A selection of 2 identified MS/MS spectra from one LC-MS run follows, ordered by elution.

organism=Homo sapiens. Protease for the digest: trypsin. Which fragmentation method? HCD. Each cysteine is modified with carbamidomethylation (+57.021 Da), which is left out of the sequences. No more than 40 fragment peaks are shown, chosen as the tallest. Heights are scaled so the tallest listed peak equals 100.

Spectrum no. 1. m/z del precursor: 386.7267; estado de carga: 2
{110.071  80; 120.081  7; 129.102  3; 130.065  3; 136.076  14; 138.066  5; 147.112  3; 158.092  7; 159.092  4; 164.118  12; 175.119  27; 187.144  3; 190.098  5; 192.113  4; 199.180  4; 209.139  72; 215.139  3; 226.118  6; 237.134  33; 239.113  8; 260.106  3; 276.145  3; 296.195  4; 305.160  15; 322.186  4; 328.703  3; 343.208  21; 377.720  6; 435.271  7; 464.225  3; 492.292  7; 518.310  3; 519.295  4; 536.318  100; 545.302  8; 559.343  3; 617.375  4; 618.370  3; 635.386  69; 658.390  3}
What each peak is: 175.119 = y1, 322.186 = y2, 435.271 = y3, 536.318 = y4, 635.386 = y5, 237.134 = b2, 158.092 = y1-NH3, 305.160 = y2-NH3, 518.310 = y4-H2O, 519.295 = y4-NH3, 617.375 = y5-H2O, 209.139 = a2, 377.720 = precursor-H2O²⁺, 187.144 = int(TL-CO), 215.139 = int(TL), 110.071 = immonium H, 120.081 = immonium F
Proposed peptides:
1. HVTLFR: confident
Monoisotopic mass: 771.4392 Da
Taxon: Homo sapiens
Stretches of unproven order: none

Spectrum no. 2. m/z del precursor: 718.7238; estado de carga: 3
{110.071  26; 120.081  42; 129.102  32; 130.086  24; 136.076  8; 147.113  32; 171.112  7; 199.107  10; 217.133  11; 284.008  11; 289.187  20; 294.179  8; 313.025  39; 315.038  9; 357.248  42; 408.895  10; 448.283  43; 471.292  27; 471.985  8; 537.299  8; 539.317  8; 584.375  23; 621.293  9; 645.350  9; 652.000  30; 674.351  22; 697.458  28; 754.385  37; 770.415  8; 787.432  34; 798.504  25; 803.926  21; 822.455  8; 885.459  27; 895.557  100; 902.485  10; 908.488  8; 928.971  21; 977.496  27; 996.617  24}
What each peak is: 147.113 = y1, 357.248 = y3, 471.292 = y4, 584.375 = y5, 697.458 = y6, 798.504 = y7, 895.557 = y8, 448.283 = y8²⁺, 674.351 = b6, 787.432 = b7, 129.102 = y1-H2O, 130.086 = y1-NH3, 217.133 = a2, 171.112 = int(PT-CO), 199.107 = int(PT), 539.317 = int(PTLLN), 120.081 = immonium F
Proposed peptides:
1. FPTLTNINENNPTLLNPIK selected as M+1: fairly confident
Monoisotopic mass: 2152.1528 Da
Taxon: Homo sapiens
Stretches of unproven order: F1-N6, N8-N11, P17-I18